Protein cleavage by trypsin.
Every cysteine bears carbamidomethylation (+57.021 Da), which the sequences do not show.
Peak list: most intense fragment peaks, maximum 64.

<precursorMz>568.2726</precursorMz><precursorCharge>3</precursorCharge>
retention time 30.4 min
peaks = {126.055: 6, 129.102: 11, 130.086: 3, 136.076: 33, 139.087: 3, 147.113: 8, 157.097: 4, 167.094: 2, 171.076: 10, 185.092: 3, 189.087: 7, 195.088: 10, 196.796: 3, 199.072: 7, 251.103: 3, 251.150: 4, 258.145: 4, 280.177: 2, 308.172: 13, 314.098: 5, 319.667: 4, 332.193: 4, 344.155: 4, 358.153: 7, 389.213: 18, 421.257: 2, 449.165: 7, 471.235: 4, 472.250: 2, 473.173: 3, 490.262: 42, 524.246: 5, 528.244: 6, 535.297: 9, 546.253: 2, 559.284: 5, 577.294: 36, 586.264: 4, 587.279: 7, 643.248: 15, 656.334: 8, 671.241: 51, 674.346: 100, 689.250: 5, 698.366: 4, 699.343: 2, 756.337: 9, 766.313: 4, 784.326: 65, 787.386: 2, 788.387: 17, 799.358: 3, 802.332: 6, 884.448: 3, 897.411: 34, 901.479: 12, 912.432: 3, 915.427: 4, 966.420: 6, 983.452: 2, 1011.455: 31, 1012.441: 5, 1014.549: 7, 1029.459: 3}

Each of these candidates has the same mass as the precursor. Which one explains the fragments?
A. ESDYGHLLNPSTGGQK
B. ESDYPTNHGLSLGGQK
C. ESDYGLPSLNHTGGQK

Candidate A. The number of matched b and y ions is 14 for A, 4 for B and 6 for C.

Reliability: 0.99
Fragment annotation: 129.102 = y(1)-18, 130.086 = y(1)-17, 136.076 = imm Y, 147.113 = y(1), 157.097 = PS-28 internal, 167.094 = GH-28 internal, 185.092 = PS internal, 189.087 = a(2), 195.088 = GH internal, 199.072 = b(2)-18, 251.150 = HL internal, 258.145 = y(2)-17, 308.172 = GHL internal, 314.098 = b(3)-18, 332.193 = y(3), 344.155 = TGGQ internal, 358.153 = YGH internal, 389.213 = y(4), 421.257 = GHLL internal, 471.235 = YGHL internal, 472.250 = y(5)-18, 490.262 = y(5), 528.244 = PSTGGQ internal, 559.284 = y(6)-18, 577.294 = y(6), 656.334 = y(7)-18, 671.241 = b(6)-18, 674.346 = y(7), 689.250 = b(6), 784.326 = b(7)-18, 787.386 = y(15)(2+), 788.387 = y(8), 802.332 = b(7), 884.448 = y(9)-17, 897.411 = b(8)-18, 901.479 = y(9), 915.427 = b(8), 1011.455 = b(9)-18, 1012.441 = b(9)-17, 1014.549 = y(10), 1029.459 = b(9)